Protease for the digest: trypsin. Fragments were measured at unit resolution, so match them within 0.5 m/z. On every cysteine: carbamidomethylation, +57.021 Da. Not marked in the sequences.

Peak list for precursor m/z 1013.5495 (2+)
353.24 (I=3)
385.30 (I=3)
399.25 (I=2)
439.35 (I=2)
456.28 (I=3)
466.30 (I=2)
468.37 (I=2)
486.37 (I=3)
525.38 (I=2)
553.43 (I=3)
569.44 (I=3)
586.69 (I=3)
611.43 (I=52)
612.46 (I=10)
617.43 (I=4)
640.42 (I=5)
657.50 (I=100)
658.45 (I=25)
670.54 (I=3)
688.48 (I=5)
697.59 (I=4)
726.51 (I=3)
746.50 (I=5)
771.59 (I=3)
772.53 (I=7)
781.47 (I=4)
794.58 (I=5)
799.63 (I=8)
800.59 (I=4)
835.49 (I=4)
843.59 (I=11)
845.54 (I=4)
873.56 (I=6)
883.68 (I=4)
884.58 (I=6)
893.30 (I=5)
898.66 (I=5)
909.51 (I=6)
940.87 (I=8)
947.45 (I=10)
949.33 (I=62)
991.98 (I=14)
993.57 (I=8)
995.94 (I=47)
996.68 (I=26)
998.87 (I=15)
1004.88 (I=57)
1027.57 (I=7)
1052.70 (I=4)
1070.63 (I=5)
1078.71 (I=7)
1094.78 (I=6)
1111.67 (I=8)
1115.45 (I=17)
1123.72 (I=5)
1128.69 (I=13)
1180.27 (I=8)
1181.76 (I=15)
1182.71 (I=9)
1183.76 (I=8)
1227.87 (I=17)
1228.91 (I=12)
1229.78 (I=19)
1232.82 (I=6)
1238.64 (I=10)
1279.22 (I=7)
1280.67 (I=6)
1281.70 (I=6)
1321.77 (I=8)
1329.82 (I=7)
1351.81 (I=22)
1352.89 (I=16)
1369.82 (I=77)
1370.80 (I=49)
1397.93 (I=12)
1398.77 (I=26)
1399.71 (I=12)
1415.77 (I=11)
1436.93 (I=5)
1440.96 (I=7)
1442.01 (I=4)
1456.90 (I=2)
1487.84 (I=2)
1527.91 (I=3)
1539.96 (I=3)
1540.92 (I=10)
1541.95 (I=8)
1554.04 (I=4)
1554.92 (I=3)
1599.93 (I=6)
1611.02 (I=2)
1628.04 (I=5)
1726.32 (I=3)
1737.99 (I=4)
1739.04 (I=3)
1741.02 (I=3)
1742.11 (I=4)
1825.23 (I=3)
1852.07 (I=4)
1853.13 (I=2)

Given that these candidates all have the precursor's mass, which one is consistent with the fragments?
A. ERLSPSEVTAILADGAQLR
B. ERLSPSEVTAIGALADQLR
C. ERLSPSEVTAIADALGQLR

The peptide is ERLSPSEVTAIADALGQLR (C). Matching b and y ions: 19 for A, 18 for B and 24 for C.

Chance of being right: 0.99
Identified fragments: 456.28 -> y4-NH3, 468.37 -> b4-H2O, 486.37 -> b4, 569.44 -> y5-NH3, 640.42 -> y6-NH3, 657.50 -> y6, 658.45 -> y6 13C, 670.54 -> b6, 772.53 -> y7, 781.47 -> b7-H2O, 799.63 -> b7, 800.59 -> b7 13C, 843.59 -> y8, 898.66 -> b8, 949.33 -> y18 2+, 1004.88 -> prec-H2O 2+, 1052.70 -> b10-H2O, 1070.63 -> b10, 1111.67 -> y11-NH3, 1128.69 -> y11, 1183.76 -> b11, 1227.87 -> y12, 1228.91 -> y12 13C, 1351.81 -> b13-H2O, 1352.89 -> b13-H2O 13C, 1369.82 -> b13, 1370.80 -> b13 13C, 1440.96 -> b14, 1442.01 -> b14 13C, 1540.92 -> y15, 1541.95 -> y15 13C, 1554.04 -> b15, 1554.92 -> b15 13C, 1628.04 -> y16, 1739.04 -> b17, 1741.02 -> y17, 1852.07 -> b18, 1853.13 -> b18 13C